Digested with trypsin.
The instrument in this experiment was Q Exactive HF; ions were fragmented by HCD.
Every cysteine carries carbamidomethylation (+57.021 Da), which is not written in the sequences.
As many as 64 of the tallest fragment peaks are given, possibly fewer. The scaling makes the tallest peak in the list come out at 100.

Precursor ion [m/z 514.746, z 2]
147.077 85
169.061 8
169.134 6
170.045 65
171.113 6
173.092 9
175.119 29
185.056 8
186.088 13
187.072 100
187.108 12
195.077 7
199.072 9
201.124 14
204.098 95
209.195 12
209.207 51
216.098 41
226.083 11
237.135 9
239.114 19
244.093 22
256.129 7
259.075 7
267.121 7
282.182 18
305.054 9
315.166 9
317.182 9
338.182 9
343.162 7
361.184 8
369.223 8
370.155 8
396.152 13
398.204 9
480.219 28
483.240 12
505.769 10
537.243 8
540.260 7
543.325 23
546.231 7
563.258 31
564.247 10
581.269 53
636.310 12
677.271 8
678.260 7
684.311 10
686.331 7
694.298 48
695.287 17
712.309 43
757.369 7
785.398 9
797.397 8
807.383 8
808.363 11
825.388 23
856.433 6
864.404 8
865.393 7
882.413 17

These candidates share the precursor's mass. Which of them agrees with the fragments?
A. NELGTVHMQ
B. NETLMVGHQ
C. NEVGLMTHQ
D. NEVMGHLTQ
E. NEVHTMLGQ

Option E, NEVHTMLGQ. Matched b and y ions per candidate: 4 for A, 4 for B, 6 for C, 6 for D and 12 for E.

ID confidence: 99%
Ion assignments:
- 187.072: y(2)-NH3+
- 204.098: y(2)+
- 147.077: y(1)+
- 581.269: b(5)+
- 694.298: b(6)-H2O+
- 712.309: b(6)+
- 216.098: a(2)+
- 563.258: b(5)-H2O+
- 480.219: b(4)+
- 825.388: b(7)+
- 244.093: b(2)+
- 239.114: internal HT
- 882.413: b(8)+
- 695.287: b(6)-NH3+
- 186.088: y(2)-H2O+
- 483.240: internal HTML
- 226.083: b(2)-H2O+
- 808.363: b(7)-NH3+
- 684.311: a(6)+
- 564.247: b(5)-NH3+
- 237.135: internal VH
- 338.182: internal VHT
- 317.182: y(3)+
- 315.166: a(3)+
- 785.398: y(7)+
- 807.383: b(7)-H2O+
- 797.397: a(7)+
- 370.155: internal HTM
- 864.404: b(8)-H2O+
- 343.162: b(3)+
- 865.393: b(8)-NH3+
- 686.331: y(6)+
- 171.113: internal LG